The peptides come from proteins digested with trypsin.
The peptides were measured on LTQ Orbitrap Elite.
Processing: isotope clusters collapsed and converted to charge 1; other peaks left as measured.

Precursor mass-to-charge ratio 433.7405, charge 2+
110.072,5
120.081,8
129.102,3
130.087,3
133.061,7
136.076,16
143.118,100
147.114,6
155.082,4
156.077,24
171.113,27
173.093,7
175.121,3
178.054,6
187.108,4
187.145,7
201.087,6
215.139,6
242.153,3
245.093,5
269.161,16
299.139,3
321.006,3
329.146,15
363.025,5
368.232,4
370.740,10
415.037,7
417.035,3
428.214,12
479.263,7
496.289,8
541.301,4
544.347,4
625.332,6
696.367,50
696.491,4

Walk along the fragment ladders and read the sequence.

Charge 2+ and m/z 433.7405 put the neutral mass of the precursor at 865.466 Da.

y series, read from the C-terminus, starting from water plus a proton (19.018):
y1 156.077: +137.059 = H
y2 269.161: +113.084 = L/I
y3 368.232: +99.071 = V
y4 496.289: +128.057 = Q
y5 625.332: +129.043 = E
y6 696.367: +71.035 = A
Taking the last y ion from MH+ leaves 170.11 = a mass that would fit A + V, or G + L/I

b ladder, starting at 1.007 for a proton, read from the N-terminus:
b2 171.113: +170.106 = a mass that would fit A + V, or G + L/I
b3 242.153: +71.040 = A

These singly charged ions give only part of the sequence: [gap 170.106]AEQVLH. Any L could be I.

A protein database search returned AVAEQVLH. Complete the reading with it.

170.106: AV, 170.106 by calculation
Total: 865.466 Da calculated, 865.466 Da from the precursor.

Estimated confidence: 99%
Fragment annotation:
| m/z | ion |
|---|---|
| 143.118 | a2 |
| 696.367 | y6 |
| 171.113 | b2 |
| 156.077 | y1 |
| 269.161 | y2 |
| 329.146 | internal AEQ |
| 428.214 | internal VAEQ |
| 496.289 | y4 |
| 479.263 | y4-NH3 |
| 173.093 | internal AE-CO |
| 201.087 | internal AE |
| 625.332 | y5 |
| 110.072 | immonium H |
| 368.232 | y3 |
| 242.153 | b3 |